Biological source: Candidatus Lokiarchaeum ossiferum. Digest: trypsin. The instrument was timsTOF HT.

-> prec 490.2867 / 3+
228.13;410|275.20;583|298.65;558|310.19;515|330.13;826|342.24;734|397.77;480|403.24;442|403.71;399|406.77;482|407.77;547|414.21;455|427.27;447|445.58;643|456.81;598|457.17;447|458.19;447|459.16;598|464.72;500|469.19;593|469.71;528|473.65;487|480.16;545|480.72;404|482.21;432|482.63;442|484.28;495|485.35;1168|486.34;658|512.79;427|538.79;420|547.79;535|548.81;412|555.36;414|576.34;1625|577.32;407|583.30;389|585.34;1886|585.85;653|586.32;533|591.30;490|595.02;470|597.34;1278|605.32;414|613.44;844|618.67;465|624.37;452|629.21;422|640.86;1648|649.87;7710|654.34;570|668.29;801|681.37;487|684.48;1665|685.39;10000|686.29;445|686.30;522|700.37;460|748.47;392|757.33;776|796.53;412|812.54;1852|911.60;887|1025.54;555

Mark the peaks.
y2	275.20
y4	485.35
y5	613.44
y6	684.48
y7	812.54
y7++	406.77
y8	911.60
y10++	585.34
y11++	649.87
y12++	685.39
y10-H2O++	576.34
y11-H2O++	640.86
p-H2O+++	484.28
VQ internal	228.13
AEE internal	330.13
VQAK internal	427.27

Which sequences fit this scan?
VAEEEVQAKPIKK
Confidence: near certain, 99%

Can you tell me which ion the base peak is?
m/z 685.39 = y12++; the last 12 residues (AEEEVQAKPIKK), charge 2+.

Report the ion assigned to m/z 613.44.
The ion at m/z 613.44 is y5, corresponding to the last 5 residues (KPIKK), charge 1+.

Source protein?
Large ribosomal subunit protein eL31 (rpl31e, A0ABY6HQX4), residues 13 to 25.

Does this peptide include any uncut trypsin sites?
Cleavage was missed after K12, for a total of 1.